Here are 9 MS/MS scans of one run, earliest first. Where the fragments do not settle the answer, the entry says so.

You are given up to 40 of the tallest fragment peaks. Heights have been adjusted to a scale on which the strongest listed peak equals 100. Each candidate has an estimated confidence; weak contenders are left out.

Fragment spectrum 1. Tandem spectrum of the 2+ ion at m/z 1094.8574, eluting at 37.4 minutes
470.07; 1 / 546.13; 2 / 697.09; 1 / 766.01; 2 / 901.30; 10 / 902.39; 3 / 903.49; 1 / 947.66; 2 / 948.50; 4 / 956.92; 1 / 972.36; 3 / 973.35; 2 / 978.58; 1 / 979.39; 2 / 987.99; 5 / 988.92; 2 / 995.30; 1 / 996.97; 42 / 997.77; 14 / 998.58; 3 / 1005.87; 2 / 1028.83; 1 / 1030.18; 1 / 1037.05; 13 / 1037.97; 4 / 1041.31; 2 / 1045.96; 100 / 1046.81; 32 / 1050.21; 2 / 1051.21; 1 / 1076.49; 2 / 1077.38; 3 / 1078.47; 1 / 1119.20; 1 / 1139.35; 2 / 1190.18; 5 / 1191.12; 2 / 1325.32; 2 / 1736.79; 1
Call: RES(+79.97)DES(+79.97)GES(+79.97)APEEGGEGAR
ID confidence: very likely, 85%
Alternatives: something else (long shot, 15%)
Assignments: b4-H3PO4 (470.07); b5 (697.09); y9 (901.30); y9 13C (902.39); y10 (972.36); y10 13C (973.35); y11-H3PO4 (1041.31); prec-H3PO4++ (1045.96); b8 (1050.21); b8 13C (1051.21); b9-H3PO4 (1119.20); y11 (1139.35); b10-H3PO4 (1190.18); b10-H3PO4 13C (1191.12)

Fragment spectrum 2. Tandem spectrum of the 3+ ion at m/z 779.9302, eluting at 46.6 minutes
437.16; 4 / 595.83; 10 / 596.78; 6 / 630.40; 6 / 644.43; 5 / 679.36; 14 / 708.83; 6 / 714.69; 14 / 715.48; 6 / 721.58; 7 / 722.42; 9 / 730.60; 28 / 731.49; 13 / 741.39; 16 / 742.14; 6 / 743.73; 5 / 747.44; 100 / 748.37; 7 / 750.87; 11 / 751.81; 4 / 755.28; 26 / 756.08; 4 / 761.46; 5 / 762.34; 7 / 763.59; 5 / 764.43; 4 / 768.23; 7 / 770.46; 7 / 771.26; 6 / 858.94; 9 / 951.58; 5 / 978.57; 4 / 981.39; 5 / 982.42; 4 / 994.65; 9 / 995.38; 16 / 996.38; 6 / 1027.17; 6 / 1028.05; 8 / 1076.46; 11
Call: SVYSGQDDES(+79.97)PES(+79.97)S(+79.97)PEEQK
ID confidence: very likely, 95%
Alternatives: none found
Assignments: b4 (437.16); y9++ (595.83); y10++ (679.36); b13-H3PO4++ (722.42); y11++ (743.73); prec-H3PO4+++ (747.44); y13++ (858.94); y15++ (951.58); b9 (981.39); b9 13C (982.42); y16++ (994.65); y17++ (1076.46)

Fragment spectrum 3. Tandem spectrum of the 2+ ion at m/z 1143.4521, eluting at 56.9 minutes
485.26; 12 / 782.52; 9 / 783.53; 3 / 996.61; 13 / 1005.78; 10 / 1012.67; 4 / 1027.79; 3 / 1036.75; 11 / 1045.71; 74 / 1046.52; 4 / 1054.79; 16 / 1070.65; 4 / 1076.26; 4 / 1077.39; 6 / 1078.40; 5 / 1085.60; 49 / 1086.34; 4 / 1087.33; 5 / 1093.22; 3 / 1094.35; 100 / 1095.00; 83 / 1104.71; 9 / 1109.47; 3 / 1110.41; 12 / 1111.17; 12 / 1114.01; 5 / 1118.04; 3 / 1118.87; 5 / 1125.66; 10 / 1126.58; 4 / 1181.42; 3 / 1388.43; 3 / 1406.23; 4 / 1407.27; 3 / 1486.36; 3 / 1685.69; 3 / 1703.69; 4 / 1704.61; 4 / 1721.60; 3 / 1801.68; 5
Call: KRDS(+79.97)ESES(+79.97)DET(+79.97)PTVPQLK
ID confidence: long shot, 30%
Alternatives: KRDSES(+79.97)ES(+79.97)DET(+79.97)PTVPQLK (long shot, 30%); KRDS(+79.97)ES(+79.97)ES(+79.97)DETPTVPQLK (long shot, 15%); KRDS(+79.97)ES(+79.97)ESDET(+79.97)PTVPQLK (long shot, 10%); something else (long shot, 15%)
Assignments for the leading candidate: y4 (485.26); y7 (782.52); y7 13C (783.53); prec-H3PO4++ (1094.35); y10-H3PO4 (1109.47); b11-H2O (1486.36); b13-NH3 (1685.69); b14-H3PO4 (1703.69); b14-H3PO4 13C (1704.61); b14 (1801.68)

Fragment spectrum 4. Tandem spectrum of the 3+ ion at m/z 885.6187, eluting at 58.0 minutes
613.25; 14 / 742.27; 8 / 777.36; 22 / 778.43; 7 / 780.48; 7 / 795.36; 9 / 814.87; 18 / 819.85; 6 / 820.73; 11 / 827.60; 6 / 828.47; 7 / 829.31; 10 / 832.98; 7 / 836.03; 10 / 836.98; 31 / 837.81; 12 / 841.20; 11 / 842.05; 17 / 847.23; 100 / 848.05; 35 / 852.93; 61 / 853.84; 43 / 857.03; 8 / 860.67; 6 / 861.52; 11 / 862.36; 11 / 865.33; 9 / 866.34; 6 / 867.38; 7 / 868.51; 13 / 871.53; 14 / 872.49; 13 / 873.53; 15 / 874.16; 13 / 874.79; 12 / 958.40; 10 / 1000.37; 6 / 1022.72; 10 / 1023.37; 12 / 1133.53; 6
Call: QS(+79.97)PDEFC(+57.02)HSDFEDAS(+79.97)QGS(+79.97)DTR
ID confidence: long shot, 20%
Alternatives: QS(+79.97)PDEFC(+57.02)HSDFEDAS(+79.97)QGSDT(+79.97)R (long shot, 10%); QS(+79.97)PDEFC(+57.02)HSDFEDASQGS(+79.97)DT(+79.97)R (long shot, 5%); something else (likely, 65%)
Assignments for the leading candidate: y10++ (613.25); b12++ (780.48); y14-H2O++ (847.23); prec-H3PO4+++ (852.93); b14++ (873.53); b17-H3PO4++ (1000.37)

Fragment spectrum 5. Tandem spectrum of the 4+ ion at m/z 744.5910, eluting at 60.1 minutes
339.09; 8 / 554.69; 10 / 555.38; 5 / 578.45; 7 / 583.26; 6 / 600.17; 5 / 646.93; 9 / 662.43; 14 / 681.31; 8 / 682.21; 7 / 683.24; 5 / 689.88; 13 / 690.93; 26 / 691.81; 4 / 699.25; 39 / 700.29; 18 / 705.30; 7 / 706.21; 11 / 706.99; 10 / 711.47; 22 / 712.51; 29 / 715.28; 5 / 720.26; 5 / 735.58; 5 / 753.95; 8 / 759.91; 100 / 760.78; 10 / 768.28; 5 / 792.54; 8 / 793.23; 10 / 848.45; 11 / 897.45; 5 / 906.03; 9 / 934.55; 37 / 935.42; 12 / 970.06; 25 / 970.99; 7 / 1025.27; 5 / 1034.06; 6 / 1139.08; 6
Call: QEN(+0.98)GAVVPLQAGDGEEGPAPQPHSPPST(+79.97)K
ID confidence: very likely, 85%
Alternatives: Q(+0.98)ENGAVVPLQAGDGEEGPAPQPHSPPST(+79.97)K (long shot, 5%)
Assignments for the leading candidate: y10++ (578.45); b6 (600.17); y12++ (662.43); b7-H2O (681.31); y20+++ (689.88); y13++ (690.93); b7 (699.25); b7 13C (700.29); y14-H3PO4++ (706.21); y7-H3PO4 (735.58); y22+++ (759.91); y16++ (848.45); y17++ (906.03); y18++ (934.55); y19++ (970.06); y20++ (1034.06); y22++ (1139.08)

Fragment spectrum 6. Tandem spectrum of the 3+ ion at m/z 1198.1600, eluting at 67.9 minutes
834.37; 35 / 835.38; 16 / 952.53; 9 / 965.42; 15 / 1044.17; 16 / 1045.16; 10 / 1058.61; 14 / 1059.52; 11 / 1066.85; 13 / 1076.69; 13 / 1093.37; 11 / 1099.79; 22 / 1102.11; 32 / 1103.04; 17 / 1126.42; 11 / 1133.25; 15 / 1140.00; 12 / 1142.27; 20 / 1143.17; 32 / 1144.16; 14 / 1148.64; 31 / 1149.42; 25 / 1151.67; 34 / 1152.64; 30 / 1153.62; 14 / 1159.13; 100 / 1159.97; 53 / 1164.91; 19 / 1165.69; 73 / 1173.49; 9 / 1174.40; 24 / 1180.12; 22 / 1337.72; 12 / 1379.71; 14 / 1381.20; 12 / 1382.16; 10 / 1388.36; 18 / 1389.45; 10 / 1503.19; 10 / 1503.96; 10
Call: GPSSQEDESGGLEDSPDRGAC(+57.02)ST(+79.97)PEMPQFESVK picked at isotope +2
ID confidence: toss-up, 50%
Alternatives: GPSSQEDESGGLEDSPDRGAC(+57.02)S(+79.97)TPEMPQFESVK picked at isotope +2 (long shot, 25%); GPSSQEDESGGLEDS(+79.97)PDRGAC(+57.02)STPEMPQFESVK picked at isotope +2 (long shot, 15%)
Assignments for the leading candidate: y7 (834.37); y7 13C (835.38); y16++ (952.53); y8 (965.42); y18++ (1058.61); b21++ (1066.85); y19++ (1102.11); b12-H2O (1126.42); b23-H3PO4++ (1151.67); y20++ (1159.13); prec-H3PO4+++ (1164.91); y10-H2O (1173.49); y10-NH3 (1174.40); y24++ (1337.72); y25++ (1381.20); b14 (1388.36); b14 13C (1389.45); y27++ (1503.19)

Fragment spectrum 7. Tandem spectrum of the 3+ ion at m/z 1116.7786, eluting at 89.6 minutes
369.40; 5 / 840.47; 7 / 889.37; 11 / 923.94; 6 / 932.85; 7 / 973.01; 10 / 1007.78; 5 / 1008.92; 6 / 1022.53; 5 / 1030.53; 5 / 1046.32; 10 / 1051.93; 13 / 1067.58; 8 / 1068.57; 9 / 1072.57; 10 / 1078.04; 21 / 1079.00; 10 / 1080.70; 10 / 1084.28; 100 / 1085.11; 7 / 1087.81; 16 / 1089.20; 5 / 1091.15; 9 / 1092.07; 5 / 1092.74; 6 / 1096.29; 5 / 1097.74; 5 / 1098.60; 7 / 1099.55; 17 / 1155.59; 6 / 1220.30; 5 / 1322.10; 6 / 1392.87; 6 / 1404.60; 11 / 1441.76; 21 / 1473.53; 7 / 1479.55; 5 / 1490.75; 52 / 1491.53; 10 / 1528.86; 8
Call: AALIPAGLSDGQFYS(+79.97)PPES(+79.97)EAGS(+79.97)EEEAEEK
ID confidence: likely, 75%
Alternatives: something else (long shot, 25%)
Assignments: b4 (369.40); y15-H3PO4++ (840.47); y15++ (889.37); y16-H3PO4++ (923.94); y16++ (973.01); b19-H2O++ (1022.53); y8 (1030.53); prec-H3PO4+++ (1084.28); b20++ (1096.29); y20++ (1220.30); b14 (1404.60); y26-H3PO4++ or y25++ (1441.76); y26++ (1490.75)

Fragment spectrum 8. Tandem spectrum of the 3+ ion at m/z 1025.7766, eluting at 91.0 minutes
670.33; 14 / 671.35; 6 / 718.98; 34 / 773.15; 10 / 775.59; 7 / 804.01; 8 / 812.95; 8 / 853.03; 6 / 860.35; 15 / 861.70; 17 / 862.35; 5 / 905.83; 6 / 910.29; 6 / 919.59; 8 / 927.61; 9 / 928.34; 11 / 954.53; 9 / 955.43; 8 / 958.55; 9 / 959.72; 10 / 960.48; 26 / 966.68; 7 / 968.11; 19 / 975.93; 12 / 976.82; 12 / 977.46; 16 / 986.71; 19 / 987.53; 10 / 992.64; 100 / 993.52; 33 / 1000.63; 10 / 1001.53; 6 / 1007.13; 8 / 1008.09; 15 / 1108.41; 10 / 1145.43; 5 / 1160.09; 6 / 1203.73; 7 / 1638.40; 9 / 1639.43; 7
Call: C(+57.02)YDS(+79.97)PPSS(+79.97)PEMNIPSLNNQLPVDAIR picked at isotope +1
ID confidence: long shot, 30%
Alternatives: C(+57.02)YDS(+79.97)PPS(+79.97)SPEMNIPSLNNQLPVDAIR picked at isotope +1 (long shot, 5%); C(+57.02)YDSPPS(+79.97)S(+79.97)PEMNIPSLNNQLPVDAIR picked at isotope +1 (long shot, 5%); something else (toss-up, 60%)
Assignments for the leading candidate: y6 (670.33); y6 13C (671.35); y13++ (718.98); y14++ (775.59); b16-H3PO4++ (919.59); b16++ (968.11); b17-H3PO4++ (976.82); prec-H3PO4+++ (992.64); b13 (1638.40); b13 13C (1639.43)

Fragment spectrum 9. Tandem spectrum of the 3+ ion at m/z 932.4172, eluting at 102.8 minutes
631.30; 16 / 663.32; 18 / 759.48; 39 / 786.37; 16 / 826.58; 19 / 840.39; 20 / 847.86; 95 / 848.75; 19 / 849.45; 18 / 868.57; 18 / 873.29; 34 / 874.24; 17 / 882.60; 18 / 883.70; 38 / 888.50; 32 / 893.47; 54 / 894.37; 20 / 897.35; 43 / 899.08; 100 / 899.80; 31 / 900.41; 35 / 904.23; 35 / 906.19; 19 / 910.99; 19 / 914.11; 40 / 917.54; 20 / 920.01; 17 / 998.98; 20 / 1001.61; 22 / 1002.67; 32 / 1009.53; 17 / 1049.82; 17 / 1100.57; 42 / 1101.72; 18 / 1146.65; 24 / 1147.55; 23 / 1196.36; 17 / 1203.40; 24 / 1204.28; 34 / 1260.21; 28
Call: LSNGS(+79.97)IDSTDDTS(+79.97)QIVELQELLEK picked at isotope +1
ID confidence: long shot, 10%
Alternatives: LS(+79.97)NGSIDSTDDTS(+79.97)QIVELQELLEK picked at isotope +1 (long shot, 10%); LSNGSIDS(+79.97)TDDTS(+79.97)QIVELQELLEK picked at isotope +1 (long shot, 5%); LSNGS(+79.97)IDS(+79.97)TDDTSQIVELQELLEK picked at isotope +1 (long shot, 5%); something else (likely, 70%)
Assignments for the leading candidate: y5 (631.30); y6 (759.48); b15++ (847.86); b16-H2O++ (888.50); b16++ (897.35); prec-H3PO4+++ (899.80); y8 (1001.61); b18-H2O++ (1009.53); y9 (1100.57); y9 13C (1101.72); b22++ (1260.21)

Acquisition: Sample organism: Mus musculus. Sample details: material: hippocampus; time: 9 months of age; extract: TiO2-enriched phosphopeptides. Proteolysis: trypsin. MS2 spectra: CID, acquired on LTQ Orbitrap Elite. Expect fragment mass errors of up to 0.5 m/z.